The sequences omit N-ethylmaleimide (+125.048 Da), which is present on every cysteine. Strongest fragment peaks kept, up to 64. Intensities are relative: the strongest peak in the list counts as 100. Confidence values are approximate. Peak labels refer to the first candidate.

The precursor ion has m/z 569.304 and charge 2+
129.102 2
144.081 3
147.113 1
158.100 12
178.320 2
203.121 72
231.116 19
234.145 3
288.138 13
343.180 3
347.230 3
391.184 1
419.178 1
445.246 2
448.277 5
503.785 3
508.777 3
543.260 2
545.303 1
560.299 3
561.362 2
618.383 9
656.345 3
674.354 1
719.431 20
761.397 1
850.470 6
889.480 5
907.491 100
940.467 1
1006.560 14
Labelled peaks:
| m/z | ion |
|---|---|
| 147.11 | y1 |
| 234.15 | y2 |
| 347.23 | y3 |
| 448.28 | y4 |
| 561.36 | y5 |
| 618.38 | y6 |
| 719.43 | y7 |
| 850.47 | y8 |
| 907.49 | y9 |
| 1006.56 | y10 |
| 503.79 | y10^2+ |
| 231.12 | b2 |
| 288.14 | b3 |
| 419.18 | b4 |
| 129.10 | y1-H2O |
| 889.48 | y9-H2O |
| 445.25 | y9-H2O^2+ |
| 203.12 | a2 |
| 391.18 | a4 |
| 560.30 | parent-H2O^2+ |
Best hit: MVGMTGLTLSK
Posterior probability: 99%
Modifications: none; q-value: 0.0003; Observed mass: 1136.593 Da

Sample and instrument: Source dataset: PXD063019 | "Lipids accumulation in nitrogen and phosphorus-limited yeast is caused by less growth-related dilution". Species in the dataset: Yarrowia lipolytica and Rhodotorula toruloides. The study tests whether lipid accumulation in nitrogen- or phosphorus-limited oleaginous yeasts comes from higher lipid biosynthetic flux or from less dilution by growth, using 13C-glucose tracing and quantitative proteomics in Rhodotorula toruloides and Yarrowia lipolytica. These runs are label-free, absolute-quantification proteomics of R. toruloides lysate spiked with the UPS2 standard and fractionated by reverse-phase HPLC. Experimental condition: strain: IFO0880; material: cells; method: label-free data-dependent acquisition, Orbitrap Fusion Lumos. Digest: trypsin. The spectra were recorded with HCD fragmentation.